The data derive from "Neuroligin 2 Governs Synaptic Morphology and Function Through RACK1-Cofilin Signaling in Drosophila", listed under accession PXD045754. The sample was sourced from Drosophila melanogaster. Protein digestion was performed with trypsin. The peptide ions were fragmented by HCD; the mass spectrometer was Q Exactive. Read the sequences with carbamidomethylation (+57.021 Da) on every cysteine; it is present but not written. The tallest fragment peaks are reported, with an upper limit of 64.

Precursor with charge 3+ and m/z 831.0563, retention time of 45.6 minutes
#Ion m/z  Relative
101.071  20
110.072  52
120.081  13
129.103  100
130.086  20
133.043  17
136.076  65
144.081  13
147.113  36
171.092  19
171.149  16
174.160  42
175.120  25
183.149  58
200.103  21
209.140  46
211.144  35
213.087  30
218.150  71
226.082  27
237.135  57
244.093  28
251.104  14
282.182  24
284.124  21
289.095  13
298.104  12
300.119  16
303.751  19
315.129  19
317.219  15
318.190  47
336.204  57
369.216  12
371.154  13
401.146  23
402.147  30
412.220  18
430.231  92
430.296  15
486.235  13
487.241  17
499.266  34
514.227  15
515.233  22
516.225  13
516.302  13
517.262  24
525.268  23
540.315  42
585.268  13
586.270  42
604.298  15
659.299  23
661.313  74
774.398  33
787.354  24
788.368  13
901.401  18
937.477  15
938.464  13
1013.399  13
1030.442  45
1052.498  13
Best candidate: HVVYCQNEPLAQDYLGSSPDAK - very strong
Precursor mass error: -0.6 ppm | Matched intensity: 72% | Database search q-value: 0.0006 | Protein: Protein Obscurin (Obsc, A8DYP0) | Species: Drosophila melanogaster | Observed mass: 2490.147 Da | Residues whose order the peaks leave open: H1-V2, P9-Q12, D13-Y14, P19-D20
Peaks accounted for: y1-H2O = 129.103, y4 = 430.231, y7 = 661.313, y2 = 218.150, immonium Y = 136.076, int. PL-CO = 183.149, b3 = 336.204, b2 = 237.135, immonium H = 110.072, b3-H2O = 318.190, a2 = 209.140, b8 = 1030.442, y1 = 147.113, int. PL = 211.144, b4 = 499.266, y8 = 774.398, int. PD = 213.087, int. NE = 244.093, int. NE-H2O = 226.082, y5 = 517.262, int. PLA = 282.182, b6 = 787.354, int. PLAQD = 525.268, b5 = 659.299, int. PDA = 284.124, int. AQ = 200.103, immonium Q = 101.071, y1-NH3 = 130.086, int. AQD = 315.129, y4-H2O = 412.220, b7 = 901.401, immonium C(cam) = 133.043, int. SPD = 300.119, y6 = 604.298, int. SPDA = 371.154, y10 = 1052.498, int. CQ = 289.095